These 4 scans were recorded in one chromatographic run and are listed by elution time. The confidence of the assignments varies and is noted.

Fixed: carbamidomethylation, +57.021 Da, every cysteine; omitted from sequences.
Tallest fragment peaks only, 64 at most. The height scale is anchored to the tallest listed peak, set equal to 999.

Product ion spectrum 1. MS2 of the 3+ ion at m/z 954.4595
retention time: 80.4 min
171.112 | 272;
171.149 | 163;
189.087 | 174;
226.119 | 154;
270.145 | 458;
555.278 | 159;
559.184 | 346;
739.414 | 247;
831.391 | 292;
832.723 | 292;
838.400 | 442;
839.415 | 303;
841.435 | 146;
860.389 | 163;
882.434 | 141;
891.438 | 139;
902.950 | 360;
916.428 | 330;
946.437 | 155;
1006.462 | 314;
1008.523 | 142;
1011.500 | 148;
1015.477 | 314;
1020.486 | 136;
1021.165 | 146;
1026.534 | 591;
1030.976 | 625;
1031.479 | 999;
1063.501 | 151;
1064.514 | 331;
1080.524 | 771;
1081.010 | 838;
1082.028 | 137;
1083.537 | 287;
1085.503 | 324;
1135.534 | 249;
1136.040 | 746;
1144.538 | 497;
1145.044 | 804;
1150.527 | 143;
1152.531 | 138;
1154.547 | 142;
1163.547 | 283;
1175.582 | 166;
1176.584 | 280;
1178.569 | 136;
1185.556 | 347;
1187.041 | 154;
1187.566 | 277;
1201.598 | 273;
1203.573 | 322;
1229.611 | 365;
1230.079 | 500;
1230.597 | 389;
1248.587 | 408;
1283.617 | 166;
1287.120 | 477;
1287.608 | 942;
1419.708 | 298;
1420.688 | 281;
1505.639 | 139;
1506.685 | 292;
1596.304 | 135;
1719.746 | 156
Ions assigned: y9 at 1152.531, y12 +DHT at 1505.639, y15^2 +LNV at 916.428, y17^2 +TQ at 1030.976, y18^2 +V at 1080.524, y19^2 +Q at 1144.538, y21^2 +GL at 1229.611, y22^2 +D at 1287.120, y23^3 +V at 891.438, b2 +ST at 189.087, y19-18^2 at 1135.534, y19-17^2 at 1136.040, b3-18 at 270.145, b6-18 at 555.278, b10-18 at 1011.500, y17^2+i at 1031.479, y19^2+i at 1145.044
ID: STVDGLQVTQLNVDHTTENEDELFR selected as M+1
Reliability: 0.70
Alternatives: STVDGLQVTQLN[+0.9840]VDHTTENEDELFR, 0.15
The 1 Da shift has two readings: isotope or deamidation.

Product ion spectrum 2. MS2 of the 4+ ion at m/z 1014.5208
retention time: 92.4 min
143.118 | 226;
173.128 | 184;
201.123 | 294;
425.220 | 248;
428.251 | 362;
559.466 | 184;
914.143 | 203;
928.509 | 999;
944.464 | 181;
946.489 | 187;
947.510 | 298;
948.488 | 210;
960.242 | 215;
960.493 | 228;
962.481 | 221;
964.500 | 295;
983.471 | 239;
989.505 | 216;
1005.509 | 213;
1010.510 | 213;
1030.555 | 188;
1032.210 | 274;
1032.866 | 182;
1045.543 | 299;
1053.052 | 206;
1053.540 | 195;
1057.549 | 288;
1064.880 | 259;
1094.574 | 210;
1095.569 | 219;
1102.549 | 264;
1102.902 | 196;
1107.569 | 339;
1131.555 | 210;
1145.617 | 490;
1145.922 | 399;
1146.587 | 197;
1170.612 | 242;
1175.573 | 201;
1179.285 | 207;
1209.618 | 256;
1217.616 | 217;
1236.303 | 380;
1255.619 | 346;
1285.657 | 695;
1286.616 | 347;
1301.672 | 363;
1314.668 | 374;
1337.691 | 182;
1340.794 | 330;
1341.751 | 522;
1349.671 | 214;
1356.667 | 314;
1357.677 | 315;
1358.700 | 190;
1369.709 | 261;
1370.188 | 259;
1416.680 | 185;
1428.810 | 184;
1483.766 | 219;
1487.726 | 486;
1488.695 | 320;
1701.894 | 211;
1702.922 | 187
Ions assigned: y8 at 946.489, y12 at 1358.700, y25^2 at 1301.672, y26^2 +H at 1370.188, y28^2 +NI at 1483.766, y28^3 at 989.505, y29^3 +Q at 1032.210, y32^3 +LQV at 1145.617, y33^3 +T at 1179.285, y34^3 +D at 1217.616, y36^3 +FG at 1285.657, y36^4 at 964.500, y37^3 +S at 1314.668, b2 +LS at 201.123, b9-17 at 944.464, b18-18^2 at 948.488, b19-17^2 at 1005.509, a2 at 173.128
ID: LSFGDTLQVQNIHGAFNALGGADRLTSN[+0.9840]PLASHDYILK
Reliability: 0.65
Alternatives: LSFGDTLQVQNIHGAFN[+0.9840]ALGGADRLTSNPLASHDYILK, 0.20
Too few site-determining ions to place the modification firmly.

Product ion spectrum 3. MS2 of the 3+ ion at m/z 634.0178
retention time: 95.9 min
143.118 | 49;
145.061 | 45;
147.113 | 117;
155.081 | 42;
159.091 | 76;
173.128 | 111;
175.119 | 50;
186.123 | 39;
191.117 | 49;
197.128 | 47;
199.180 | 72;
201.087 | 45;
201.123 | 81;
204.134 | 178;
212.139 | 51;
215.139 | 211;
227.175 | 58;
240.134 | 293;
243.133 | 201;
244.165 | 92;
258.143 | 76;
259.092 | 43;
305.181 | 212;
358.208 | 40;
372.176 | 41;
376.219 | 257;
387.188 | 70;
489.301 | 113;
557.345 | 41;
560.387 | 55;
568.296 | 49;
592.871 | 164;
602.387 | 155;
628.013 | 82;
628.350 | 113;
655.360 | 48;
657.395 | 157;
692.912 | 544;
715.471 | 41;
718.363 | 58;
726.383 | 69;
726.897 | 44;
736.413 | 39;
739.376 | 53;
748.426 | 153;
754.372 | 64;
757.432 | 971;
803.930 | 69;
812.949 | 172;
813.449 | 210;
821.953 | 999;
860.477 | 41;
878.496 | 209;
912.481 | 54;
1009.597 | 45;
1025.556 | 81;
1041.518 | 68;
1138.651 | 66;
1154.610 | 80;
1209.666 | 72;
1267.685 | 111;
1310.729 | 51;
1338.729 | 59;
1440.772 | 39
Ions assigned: y1 +K at 147.113, y2 +G at 204.134, y3 +T at 305.181, y4 +A at 376.219, y5 +I at 489.301, y6 +L at 602.387, y7 +L at 715.471, y11^2 at 592.871, y12^2 +E at 657.395, y13^2 +A at 692.912, y14^2 +E at 757.432, y15^2 +E at 821.953, y16^2 +L at 878.496, b2 +GS at 145.061, b3 +L at 258.143, b4 +E at 387.188, y2-18 at 186.123, y4-18 at 358.208, y14-18^2 at 748.426, y15-18^2 at 812.949, b3-18 at 240.134, precursor-18^3 at 628.013, SL-28 internal at 173.128, LL-28 internal at 199.180, EA internal at 201.087, SL internal at 201.123, LE-28 internal at 215.139, LL internal at 227.175, LE internal at 243.133, EE internal at 259.092, LEE internal at 372.176, precursor-18^3+i at 628.350, y15-18^2+i at 813.449
ID: GSLEEAEAERLLLIATGK
Reliability: 0.99
Modifications: none | Molecular formula: C82H142N22O29 | Precursor mass error: +0.1 ppm | Intensity explained: 78% | Bond coverage: 13 of 17

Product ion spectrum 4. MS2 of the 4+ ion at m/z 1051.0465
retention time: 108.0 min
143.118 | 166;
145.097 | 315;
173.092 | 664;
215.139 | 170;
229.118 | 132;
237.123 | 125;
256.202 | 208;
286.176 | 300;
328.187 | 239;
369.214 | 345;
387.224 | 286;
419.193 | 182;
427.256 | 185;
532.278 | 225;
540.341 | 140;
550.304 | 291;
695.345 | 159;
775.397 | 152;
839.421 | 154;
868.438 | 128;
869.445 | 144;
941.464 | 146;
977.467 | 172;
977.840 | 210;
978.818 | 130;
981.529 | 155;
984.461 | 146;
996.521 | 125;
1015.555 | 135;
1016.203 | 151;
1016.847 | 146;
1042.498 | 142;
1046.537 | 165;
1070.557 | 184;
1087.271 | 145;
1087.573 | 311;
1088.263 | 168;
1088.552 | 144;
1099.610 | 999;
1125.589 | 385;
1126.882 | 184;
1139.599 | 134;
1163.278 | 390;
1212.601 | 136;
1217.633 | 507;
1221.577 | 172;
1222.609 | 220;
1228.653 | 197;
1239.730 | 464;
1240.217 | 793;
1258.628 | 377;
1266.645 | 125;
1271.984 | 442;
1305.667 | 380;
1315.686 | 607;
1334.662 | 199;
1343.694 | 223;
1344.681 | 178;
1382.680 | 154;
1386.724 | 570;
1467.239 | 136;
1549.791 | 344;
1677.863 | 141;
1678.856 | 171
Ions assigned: y9 at 1099.610, y9^2 at 550.304, y10 +E at 1228.653, y11 +S at 1315.686, y12 +A at 1386.724, y13 +Y at 1549.791, y13^2 at 775.397, y14^2 +Q at 839.421, y25^3 at 977.840, y29^3 at 1125.589, y30^3 +L at 1163.278, y31^3 +Y at 1217.633, y32^3 +Y at 1271.984, y33^3 +T at 1305.667, b2 +TA at 173.092, b3 +L at 286.176, b4 +T at 387.224, b8 at 941.464, y29-18^2 at 1678.856, b4-18 at 369.214, b5-18 at 532.278, b6-18 at 695.345, a2 at 145.097, precursor-17^4 at 1046.537, LT internal at 215.139, LD internal at 229.118
ID: TALTYYLDITNPPRTNVLYELAQYASEPSEQELLRK selected as M+1
Reliability: 0.85
Modifications: none | Molecular formula: C189H295N47O61 | Intensity explained: 54% | Bond coverage: 14 of 35

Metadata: Taxon: Homo sapiens. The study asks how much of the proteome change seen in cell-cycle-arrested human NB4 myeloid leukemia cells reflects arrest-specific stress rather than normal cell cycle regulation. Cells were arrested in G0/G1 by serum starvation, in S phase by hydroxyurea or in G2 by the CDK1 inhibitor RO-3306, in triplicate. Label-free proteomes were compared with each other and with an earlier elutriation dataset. Recorded for this sample: strain: NB4; material: cells; medium: RPMI-1640; method: label-free nanoLC-MS/MS, Q Exactive, Top10 HCD. Protein cleavage by trypsin. Fragmentation mode: HCD.